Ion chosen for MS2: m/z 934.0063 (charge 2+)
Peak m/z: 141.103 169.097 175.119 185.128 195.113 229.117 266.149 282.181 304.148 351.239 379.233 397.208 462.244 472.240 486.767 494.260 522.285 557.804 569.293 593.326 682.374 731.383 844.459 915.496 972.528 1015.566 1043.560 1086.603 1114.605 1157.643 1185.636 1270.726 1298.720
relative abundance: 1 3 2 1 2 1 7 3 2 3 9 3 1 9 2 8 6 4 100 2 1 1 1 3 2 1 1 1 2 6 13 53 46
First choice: GFTRPTAIQAAAIPPALDG (confidence 99%)
Calculated monoisotopic mass: 1865.9999 Da; Explained intensity: 97%; Bond coverage: 10 of 18; Termini: one end was not made by the enzyme
Labelled peaks: {"int PA-CO": 141.103, "int PA": 169.097, "int AI": 185.128, "int PP": 195.113, "int LD": 229.117, "int PPA": 266.149, "int AIP": 282.181, "y3": 304.148, "int AIPP": 379.233, "int PALD": 397.208, "b4": 462.244, "y5": 472.240, "b9 2+": 486.767, "int PPALD": 494.260, "b10 2+": 522.285, "b11 2+": 557.804, "y6": 569.293, "b12 2+": 593.326, "y7": 682.374, "b7": 731.383, "b8": 844.459, "b9": 972.528, "a10": 1015.566, "b10": 1043.560, "a11": 1086.603, "b11": 1114.605, "a12": 1157.643, "b12": 1185.636, "a13": 1270.726, "b13": 1298.720}

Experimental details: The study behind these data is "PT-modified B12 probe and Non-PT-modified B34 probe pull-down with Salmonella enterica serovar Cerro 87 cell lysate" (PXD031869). The sample originates from Salmonella enterica subsp. enterica serovar Cerro. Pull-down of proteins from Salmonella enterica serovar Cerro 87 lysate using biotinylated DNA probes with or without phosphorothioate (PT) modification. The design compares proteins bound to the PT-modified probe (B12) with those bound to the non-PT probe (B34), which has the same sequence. Sample conditions: strain: Cerro 87; material: cell lysate pull-down; medium: LB; treatment: PT-modified DNA probe B12 pull-down. The protease here was trypsin. Instrument of acquisition: Q Exactive.